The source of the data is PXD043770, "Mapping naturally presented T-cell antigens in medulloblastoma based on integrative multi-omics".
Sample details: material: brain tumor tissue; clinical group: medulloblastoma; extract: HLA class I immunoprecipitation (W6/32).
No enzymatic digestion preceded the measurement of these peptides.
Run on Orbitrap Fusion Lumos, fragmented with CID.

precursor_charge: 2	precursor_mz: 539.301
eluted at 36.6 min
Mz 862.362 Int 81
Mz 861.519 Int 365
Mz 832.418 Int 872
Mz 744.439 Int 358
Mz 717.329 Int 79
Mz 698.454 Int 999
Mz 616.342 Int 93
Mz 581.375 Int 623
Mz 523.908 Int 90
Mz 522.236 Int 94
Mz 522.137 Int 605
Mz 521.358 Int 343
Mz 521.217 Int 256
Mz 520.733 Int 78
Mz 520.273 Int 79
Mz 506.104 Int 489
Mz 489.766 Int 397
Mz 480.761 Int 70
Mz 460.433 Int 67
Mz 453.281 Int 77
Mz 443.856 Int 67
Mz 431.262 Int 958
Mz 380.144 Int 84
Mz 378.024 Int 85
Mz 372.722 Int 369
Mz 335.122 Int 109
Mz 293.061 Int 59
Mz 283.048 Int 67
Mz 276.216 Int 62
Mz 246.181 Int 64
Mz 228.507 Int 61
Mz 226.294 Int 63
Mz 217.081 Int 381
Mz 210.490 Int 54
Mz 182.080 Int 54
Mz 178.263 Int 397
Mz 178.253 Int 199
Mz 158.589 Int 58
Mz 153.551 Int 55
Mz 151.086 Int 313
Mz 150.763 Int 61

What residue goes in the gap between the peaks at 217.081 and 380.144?
The step is 163.063; tyrosine (Y) has residue mass 163.063 and matches it.

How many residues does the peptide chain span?
Residue count: 9.

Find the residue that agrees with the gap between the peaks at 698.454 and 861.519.
The gap comes to 163.065. The residue that fits is tyrosine (Y), residue mass 163.063.

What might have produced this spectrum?
- SEYPKNIKV (0.99)

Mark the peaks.
246.181  y2
698.454  y6
861.519  y7
431.262  y7^2
217.081  b2
380.144  b3
832.418  b7
480.761  b8^2
453.281  int. PKNI
581.375  int. PKNIK